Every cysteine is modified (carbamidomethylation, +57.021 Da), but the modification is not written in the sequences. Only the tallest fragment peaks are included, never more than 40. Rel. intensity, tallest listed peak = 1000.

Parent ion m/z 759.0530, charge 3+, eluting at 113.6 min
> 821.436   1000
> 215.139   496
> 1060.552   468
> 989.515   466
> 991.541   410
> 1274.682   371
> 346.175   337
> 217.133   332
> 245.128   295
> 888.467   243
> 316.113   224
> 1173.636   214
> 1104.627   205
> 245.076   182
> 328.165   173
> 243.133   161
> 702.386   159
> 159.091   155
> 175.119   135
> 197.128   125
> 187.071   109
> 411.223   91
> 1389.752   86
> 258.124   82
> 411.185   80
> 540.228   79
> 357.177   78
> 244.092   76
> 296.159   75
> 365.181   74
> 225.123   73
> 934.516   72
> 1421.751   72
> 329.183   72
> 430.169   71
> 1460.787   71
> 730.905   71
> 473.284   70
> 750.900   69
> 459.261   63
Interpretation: ELADEAWAGDIIGIPNHGQLR (90%)
Formula: C100H155N29O32; Precursor mass error: -0.9 ppm; Intensity explained: 54%
Identified fragments: 159.091 (W immonium), 175.119 (y1+), 187.071 (int AD), 215.139 (a2+), 225.123 (b2-H2O+), 243.133 (b2+), 244.092 (int AGD), 245.076 (int DE), 258.124 (int AW), 296.159 (b3-H2O+), 316.113 (int ADE), 357.177 (int AGDI), 411.185 (b4-H2O+), 411.223 (y7++), 430.169 (int WAGD), 473.284 (y4+), 540.228 (b5-H2O+), 730.905 (y14++), 821.436 (y7+), 934.516 (y8+), 991.541 (y9+), 1104.627 (y10+), 1389.752 (y13+), 1460.787 (y14+)
Probably mixed in: PFTLATWNINSVR, charge 2, m/z 759.91; its peaks: 245.128 (b2+), 346.175 (b3+), 459.261 (b4+), 702.386 (y6+), 888.467 (y7+), 989.515 (y8+), 1060.552 (y9+), 1173.636 (y10+), 1274.682 (y11+), 1421.751 (y12+)

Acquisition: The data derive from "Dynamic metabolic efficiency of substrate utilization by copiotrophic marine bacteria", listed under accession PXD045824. Species listed for the study: Alteromonas macleodii and Ruegeria pomeroyi DSS-3. Recorded for this sample: strain: DSS-3; material: cells; medium: acetate. The protein sample was treated with trypsin for digestion. MS/MS acquired on Orbitrap Fusion.